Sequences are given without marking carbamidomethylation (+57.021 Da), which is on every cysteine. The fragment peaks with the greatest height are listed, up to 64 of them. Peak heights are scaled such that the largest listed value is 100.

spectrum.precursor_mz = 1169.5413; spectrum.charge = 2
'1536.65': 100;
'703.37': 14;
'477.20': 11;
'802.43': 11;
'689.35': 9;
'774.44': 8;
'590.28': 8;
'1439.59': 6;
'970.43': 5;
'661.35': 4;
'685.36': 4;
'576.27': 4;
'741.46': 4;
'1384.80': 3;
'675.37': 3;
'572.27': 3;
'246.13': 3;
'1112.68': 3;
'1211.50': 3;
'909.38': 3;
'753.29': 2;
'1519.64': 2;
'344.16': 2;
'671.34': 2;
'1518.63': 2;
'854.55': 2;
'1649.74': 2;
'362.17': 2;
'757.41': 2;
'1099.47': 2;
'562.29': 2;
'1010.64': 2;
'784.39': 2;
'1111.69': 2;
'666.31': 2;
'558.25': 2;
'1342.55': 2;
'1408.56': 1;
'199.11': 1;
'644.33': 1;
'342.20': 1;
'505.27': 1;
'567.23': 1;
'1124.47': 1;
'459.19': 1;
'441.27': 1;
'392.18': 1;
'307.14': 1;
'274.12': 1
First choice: VPTYDLLPPMSSQGVADEMCK
Confidence: 99%
Lower-ranked matches: none in contention
Mass error: -0.4 ppm
Explained intensity: 80%
Bond coverage: 11 of 20
Organism: Nematostella vectensis
Order not shown by the fragments: V1-D5, S12-Q13, G14-V15, A16-D17, E18-M19, C20-K21
Peak labels: 199.11 int PT; 307.14 y2; 342.20 int DLL; 344.16 int PTY-H2O; 362.17 int PTY; 392.18 int YDL; 477.20 int PTYD; 505.27 int YDLL; 558.25 b5-H2O; 567.23 y4; 576.27 b5; 590.28 int PTYDL; 661.35 a6; 671.34 b6-H2O; 689.35 b6; 703.37 int PTYDLL; 753.29 y6; 774.44 a7; 802.43 b7; 909.38 y8; 1124.47 y10; 1211.50 y11; 1342.55 y12; 1439.59 y13; 1518.63 y14-H2O; 1536.65 y14; 1649.74 y15

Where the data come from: Taxonomy: Nematostella vectensis. Proteins were digested with trypsin. The spectra were recorded on Q Exactive. Fragment m/z values are singly charged equivalents where a charge could be assigned, and as recorded otherwise.